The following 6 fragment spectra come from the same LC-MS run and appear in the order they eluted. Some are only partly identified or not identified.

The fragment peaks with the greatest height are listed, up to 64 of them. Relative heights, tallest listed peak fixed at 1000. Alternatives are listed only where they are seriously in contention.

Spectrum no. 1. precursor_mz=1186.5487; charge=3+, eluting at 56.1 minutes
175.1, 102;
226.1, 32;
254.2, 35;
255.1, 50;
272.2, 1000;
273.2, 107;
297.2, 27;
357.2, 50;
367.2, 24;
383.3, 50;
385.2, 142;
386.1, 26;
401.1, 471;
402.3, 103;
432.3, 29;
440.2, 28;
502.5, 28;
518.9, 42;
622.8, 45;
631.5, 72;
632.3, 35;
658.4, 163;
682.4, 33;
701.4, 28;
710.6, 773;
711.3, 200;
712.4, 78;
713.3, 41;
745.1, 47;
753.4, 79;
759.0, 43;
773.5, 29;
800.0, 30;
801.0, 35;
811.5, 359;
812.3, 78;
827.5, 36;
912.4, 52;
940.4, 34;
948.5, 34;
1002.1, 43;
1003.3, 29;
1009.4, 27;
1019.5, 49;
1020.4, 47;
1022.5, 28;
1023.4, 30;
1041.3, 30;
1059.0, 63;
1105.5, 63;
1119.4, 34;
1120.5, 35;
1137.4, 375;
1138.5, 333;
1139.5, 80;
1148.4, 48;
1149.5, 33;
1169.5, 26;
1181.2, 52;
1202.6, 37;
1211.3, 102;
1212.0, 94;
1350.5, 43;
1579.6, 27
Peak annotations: 175.1: y1 +R; 272.2: y2 +P; 401.1: y3 +E; 631.5: y11 2+; 710.6: y13 2+ +GT; 912.4: y17 2+; 1105.5: y21 2+; 1211.3: y23 2+ +PN; 385.2: b3 +EVR; 1022.5: b9; 1137.4: b10 +D; 254.2: y2-H2O; 255.1: y2-NH3; 1019.5: y9-NH3; 367.2: b3-H2O; 1119.4: b10-H2O; 1120.5: b10-NH3; 357.2: a3; 386.1: b3 iso1; 402.3: y3 iso1; 1138.5: b10 iso1
Peptide: EVRPPAGWEDPNGTNNSDSN(+0.98)GTPQAPRPVDEPR, about even

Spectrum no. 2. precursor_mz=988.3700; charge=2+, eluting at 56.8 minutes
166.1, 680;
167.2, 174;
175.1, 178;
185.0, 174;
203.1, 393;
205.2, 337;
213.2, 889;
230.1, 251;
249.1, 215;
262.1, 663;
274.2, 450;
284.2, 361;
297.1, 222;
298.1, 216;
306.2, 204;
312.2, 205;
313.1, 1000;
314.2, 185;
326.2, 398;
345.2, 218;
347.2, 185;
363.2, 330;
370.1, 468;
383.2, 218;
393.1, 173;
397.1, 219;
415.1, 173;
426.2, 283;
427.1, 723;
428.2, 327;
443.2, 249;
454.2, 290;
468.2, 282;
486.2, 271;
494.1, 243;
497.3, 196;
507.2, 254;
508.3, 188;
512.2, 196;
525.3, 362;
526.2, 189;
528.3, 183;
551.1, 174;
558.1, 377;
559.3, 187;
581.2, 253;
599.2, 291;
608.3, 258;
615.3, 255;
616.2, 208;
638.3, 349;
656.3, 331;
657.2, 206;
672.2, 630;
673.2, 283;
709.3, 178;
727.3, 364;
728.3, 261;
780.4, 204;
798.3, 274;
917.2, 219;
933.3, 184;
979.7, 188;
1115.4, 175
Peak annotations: 313.1: y2 +M(+31.99)M; 370.1: y3 +G; 427.1: y4 +G; 558.1: y5 +M; 615.3: y6 +G; 672.2: y7 +G; 917.2: y10 +GGM; 203.1: b2 +SD; 274.2: b3 +A; 486.2: b5 +PD; 599.2: b6 +L; 656.3: b7 +G; 727.3: b8 +A; 798.3: b9 +A; 185.0: b2-H2O; 468.2: b5-H2O; 581.2: b6-H2O; 638.3: b7-H2O; 709.3: b8-H2O; 780.4: b9-H2O; 175.1: a2; 559.3: y5 iso1; 673.2: y7 iso1
Peptide: SDAPDLGAAGGM(+15.99)GGMGGMGGM(+31.99)M, about even / SDAPDLGAAGGMGGM(+15.99)GGMGGM(+31.99)M, less likely
Same sequence; the site is what is uncertain.

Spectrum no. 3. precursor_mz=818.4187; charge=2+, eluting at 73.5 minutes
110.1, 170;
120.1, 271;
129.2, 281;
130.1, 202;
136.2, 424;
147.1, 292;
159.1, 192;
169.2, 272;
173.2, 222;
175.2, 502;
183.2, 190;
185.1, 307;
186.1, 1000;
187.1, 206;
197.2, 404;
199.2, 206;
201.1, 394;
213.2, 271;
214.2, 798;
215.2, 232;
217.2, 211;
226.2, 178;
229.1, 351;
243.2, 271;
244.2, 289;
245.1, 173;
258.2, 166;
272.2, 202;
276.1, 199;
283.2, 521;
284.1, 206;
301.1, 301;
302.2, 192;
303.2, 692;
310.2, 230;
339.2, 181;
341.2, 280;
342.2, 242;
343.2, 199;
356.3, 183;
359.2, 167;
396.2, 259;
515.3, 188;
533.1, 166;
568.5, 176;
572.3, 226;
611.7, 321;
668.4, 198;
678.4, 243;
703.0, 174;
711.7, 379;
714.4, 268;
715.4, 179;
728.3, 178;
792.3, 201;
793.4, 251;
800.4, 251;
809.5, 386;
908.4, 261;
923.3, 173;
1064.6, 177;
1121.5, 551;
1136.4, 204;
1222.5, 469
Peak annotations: 175.2: y1 +R; 303.2: y2 +K; 678.4: y5 +LFD; 793.4: y6 +N(+0.98); 908.4: y7 +D; 1064.6: y9 +GV; 533.1: y9 2+; 1121.5: y10 +G; 1222.5: y11 +T; 611.7: y11 2+; 668.4: y12 2+ +L; 711.7: y13 2+ +S; 214.2: b2 +NV; 301.1: b3 +S; 515.3: b5 +LT; 572.3: b6 +G; 728.3: b8 +GV; 197.2: b2-NH3; 283.2: b3-H2O; 396.2: b4-H2O; 186.1: a2; 809.5: parent-H2O 2+; 120.1: Imm-F
Peptide: NVSLTGGVDN(+0.98)LFDKR, almost certain
Intensity explained: 48%
Residues whose order the peaks leave open: N1-V2, G7-V8, L11-D13

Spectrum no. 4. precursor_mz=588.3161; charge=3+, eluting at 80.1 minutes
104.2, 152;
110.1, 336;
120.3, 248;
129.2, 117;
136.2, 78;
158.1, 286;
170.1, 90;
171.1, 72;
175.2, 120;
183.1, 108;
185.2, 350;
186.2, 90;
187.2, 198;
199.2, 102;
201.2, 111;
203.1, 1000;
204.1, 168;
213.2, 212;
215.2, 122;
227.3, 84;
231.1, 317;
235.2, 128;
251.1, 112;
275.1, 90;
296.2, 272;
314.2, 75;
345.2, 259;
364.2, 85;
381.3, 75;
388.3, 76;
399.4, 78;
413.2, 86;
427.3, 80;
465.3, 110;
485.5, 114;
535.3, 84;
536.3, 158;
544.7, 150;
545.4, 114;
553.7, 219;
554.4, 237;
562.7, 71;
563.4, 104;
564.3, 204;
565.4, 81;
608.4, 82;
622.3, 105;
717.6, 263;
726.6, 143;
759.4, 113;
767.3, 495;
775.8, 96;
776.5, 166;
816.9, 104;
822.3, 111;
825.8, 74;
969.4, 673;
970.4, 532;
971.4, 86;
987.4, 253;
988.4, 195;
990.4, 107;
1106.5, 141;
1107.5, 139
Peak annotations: no assignments
Peptide: no confident match

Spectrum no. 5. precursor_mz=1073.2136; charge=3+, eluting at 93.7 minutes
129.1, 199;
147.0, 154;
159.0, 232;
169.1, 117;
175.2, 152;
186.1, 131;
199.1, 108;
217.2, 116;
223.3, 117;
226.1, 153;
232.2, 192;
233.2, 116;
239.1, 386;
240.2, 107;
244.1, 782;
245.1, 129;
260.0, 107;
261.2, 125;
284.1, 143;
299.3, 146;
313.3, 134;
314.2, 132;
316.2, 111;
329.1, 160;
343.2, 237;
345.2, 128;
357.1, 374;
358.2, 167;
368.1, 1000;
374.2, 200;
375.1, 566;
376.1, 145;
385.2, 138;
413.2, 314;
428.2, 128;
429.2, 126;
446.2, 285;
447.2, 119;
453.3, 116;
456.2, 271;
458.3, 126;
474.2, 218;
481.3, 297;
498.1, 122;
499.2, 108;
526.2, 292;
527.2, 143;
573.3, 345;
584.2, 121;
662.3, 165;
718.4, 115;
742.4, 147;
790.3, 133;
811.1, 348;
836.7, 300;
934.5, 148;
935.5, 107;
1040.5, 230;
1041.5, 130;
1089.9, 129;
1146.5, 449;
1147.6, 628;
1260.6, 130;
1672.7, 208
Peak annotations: 147.0: y1 +K; 244.1: y2 +P; 343.2: y3 +V; 456.2: y4 +I; 584.2: y5 +Q; 742.4: y7 +TG; 428.2: y8 2+ +L; 1040.5: y10 +NA; 662.3: b7; 790.3: b8 +Q; 718.4: b13 2+; 811.1: b15 2+ +NA; 1146.5: b22 2+; 129.1: y1-H2O; 226.1: y2-H2O; 573.3: b6-H2O; 223.3: a2; 1147.6: a11; 1041.5: y10 iso1
Peptide: HIGPDAAQQQEM(+15.99)LNAVGAESLNALTGQIVPK selected as M+1, about even / HIGPDAAQQQEM(+15.99)LNAVGAESLN(+0.98)ALTGQIVPK, less likely / HIGPDAAQQQEM(+15.99)LN(+0.98)AVGAESLNALTGQIVPK, less likely

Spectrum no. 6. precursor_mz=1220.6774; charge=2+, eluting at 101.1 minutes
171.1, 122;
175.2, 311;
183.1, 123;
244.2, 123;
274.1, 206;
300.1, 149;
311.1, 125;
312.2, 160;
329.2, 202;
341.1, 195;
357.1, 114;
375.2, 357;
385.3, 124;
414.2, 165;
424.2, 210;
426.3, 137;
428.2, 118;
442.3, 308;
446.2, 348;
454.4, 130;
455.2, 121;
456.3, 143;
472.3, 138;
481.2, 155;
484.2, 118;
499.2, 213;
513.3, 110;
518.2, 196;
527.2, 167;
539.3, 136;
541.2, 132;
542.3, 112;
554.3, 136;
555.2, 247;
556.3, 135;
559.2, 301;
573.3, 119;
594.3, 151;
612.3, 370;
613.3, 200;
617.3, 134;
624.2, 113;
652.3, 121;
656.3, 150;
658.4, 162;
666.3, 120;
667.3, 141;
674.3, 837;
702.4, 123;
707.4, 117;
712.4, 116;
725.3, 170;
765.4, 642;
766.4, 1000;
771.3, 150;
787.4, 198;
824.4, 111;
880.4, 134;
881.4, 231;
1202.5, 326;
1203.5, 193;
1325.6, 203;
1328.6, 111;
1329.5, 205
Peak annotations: 175.2: y1 +R; 375.2: y3 +SL; 446.2: y4 +A; 559.2: y5 +L; 658.4: y6 +V; 787.4: y7 +E; 1329.5: y12; 765.4: y14 2+ +SI; 171.1: b2 +AV; 385.3: b4 +IT; 442.3: b5 +G; 555.2: b6 +L; 612.3: b7 +G; 725.3: b8 +I; 824.4: b9 +V; 428.2: y4-H2O; 541.2: y5-H2O; 424.2: b5-H2O; 594.3: b7-H2O; 707.4: b8-H2O; 414.2: a5; 527.2: a6; 357.1: a4 or y3-H2O
Peptide: AVITGLGIVSSIGNN(+0.98)QQEVLASLR, less likely / AVITGLGIVSSIGN(+0.98)NQQEVLASLR, less likely / AVITGLGIVSSIGNNQQEVLASLR selected as M+1, less likely / AVITGLGIVSSIGNNQQ(+0.98)EVLASLR, less likely

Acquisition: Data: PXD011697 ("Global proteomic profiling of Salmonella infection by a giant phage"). The sample analysed here came from Salmonella phage SPN3US. Experimental condition: material: cells; medium: M9CA medium with glucose. Proteolytic enzyme: trypsin. The measurements were made on Orbitrap Fusion Lumos. Fragment tolerance: 0.5 m/z.